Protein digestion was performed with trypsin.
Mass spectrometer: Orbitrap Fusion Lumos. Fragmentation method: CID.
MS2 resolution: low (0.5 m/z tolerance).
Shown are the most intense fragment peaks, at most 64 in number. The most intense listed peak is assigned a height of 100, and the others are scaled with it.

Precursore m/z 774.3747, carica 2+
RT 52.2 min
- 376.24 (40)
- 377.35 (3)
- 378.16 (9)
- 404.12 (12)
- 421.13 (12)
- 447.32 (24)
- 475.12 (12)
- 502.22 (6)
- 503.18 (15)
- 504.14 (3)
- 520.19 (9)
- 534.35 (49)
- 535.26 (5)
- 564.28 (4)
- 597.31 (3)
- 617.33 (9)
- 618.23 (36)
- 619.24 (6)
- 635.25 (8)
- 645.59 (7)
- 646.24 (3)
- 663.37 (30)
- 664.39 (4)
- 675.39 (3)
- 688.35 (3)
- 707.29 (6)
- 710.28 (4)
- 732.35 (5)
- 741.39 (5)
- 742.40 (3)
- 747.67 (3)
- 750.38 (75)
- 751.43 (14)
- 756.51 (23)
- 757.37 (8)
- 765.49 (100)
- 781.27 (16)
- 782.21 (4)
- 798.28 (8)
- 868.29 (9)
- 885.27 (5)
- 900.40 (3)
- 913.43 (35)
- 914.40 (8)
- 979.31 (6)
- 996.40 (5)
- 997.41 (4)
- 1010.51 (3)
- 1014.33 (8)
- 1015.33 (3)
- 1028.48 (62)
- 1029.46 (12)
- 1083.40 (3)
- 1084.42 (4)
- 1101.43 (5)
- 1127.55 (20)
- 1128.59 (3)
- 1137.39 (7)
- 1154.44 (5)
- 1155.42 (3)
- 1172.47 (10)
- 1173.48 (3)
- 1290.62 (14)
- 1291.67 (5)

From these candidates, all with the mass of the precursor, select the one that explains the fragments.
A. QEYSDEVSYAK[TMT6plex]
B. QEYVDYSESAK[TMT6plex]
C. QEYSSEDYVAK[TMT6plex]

B. Matched fragment ions of the b and y series: 10 for A, 20 for B and 10 for C.

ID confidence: firm
Marked peaks: y1 at 376.24, y1 M+1 at 377.35, b3-NH3 at 404.12, b3 at 421.13, y2 at 447.32, b4-H2O at 502.22, b4-NH3 at 503.18, b4-NH3 M+1 at 504.14, b4 at 520.19, y3 at 534.35, y3 M+1 at 535.26, y8^2 at 564.28, b5-H2O at 617.33, b5-NH3 at 618.23, b5-NH3 M+1 at 619.24, b5 at 635.25, y4 at 663.37, y4 M+1 at 664.39, y10^2 at 710.28, y5-H2O at 732.35, y5 at 750.38, y5 M+1 at 751.43, p-H2O^2 at 765.49, b6-NH3 at 781.27, b6-NH3 M+1 at 782.21, b6 at 798.28, b7-NH3 at 868.29, b7 at 885.27, y6 at 913.43, y6 M+1 at 914.40, b8-H2O at 996.40, y7-H2O at 1010.51, b8 at 1014.33, b8 M+1 at 1015.33, y7 at 1028.48, y7 M+1 at 1029.46, b9-H2O at 1083.40, b9-NH3 at 1084.42, b9 at 1101.43, y8 at 1127.55, y8 M+1 at 1128.59, b10-H2O at 1154.44, b10 at 1172.47, b10 M+1 at 1173.48, y9 at 1290.62, y9 M+1 at 1291.67